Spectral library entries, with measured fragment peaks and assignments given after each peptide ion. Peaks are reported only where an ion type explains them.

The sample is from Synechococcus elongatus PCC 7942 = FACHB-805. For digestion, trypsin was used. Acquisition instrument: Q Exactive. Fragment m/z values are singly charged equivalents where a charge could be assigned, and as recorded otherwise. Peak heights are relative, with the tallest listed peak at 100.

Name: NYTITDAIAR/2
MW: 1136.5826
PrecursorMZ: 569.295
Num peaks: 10
136.076 92 immonium Y
175.119 35 y1
250.118 100 a2
278.115 46 b2
361.151 28 b3-H2O
430.278 32 y4
545.306 12 y5
646.353 31 y6
759.441 14 y7
860.486 42 y8
How sure: high